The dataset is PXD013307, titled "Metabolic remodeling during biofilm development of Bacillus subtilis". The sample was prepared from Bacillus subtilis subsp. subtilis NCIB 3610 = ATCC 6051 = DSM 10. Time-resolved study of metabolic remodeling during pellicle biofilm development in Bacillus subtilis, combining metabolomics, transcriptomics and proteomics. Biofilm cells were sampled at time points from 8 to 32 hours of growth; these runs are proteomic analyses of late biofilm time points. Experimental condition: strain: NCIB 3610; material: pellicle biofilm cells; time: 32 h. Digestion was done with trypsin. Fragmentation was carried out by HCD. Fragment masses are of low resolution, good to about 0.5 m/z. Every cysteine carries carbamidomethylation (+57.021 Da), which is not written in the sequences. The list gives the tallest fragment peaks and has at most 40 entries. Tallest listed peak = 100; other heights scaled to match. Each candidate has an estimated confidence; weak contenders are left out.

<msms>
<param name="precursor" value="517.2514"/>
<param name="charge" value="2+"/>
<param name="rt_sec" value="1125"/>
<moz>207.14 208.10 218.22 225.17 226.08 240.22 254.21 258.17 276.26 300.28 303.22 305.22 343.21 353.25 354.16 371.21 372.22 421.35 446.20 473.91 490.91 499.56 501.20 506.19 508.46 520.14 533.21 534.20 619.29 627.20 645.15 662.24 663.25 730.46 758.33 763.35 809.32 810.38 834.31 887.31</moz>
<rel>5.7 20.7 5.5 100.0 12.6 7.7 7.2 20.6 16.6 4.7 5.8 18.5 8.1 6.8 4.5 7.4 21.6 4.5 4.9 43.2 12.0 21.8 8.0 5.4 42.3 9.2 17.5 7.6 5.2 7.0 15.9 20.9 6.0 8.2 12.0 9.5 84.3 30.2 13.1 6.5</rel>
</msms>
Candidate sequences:
  SHFESGIEK	99%
Elemental formula: C45H68N12O16 | Monoisotopic mass: 1032.4876 Da | Error: +0.6 ppm | Backbone bonds with an ion: 8 of 8 | Protein: Uncharacterized oxidoreductase YfjR (yfjR, O34969) | Species: Bacillus subtilis | Precursor neutral mass: 1032.488 Da | Order not shown by the fragments: none
Ion assignments:
276.26 y2
446.20 y4
533.21 y5
662.24 y6
809.32 y7
473.91 y8(2+)
225.17 b2
372.22 b3
501.20 b4
645.15 b6
758.33 b7
887.31 b8
371.21 y3-H2O
207.14 b2-H2O
627.20 b6-H2O
258.17 y2-H2O or y5-H2O(2+)
508.46 precursor-H2O(2+)
534.20 y5 iso1
663.25 y6 iso1
810.38 y7 iso1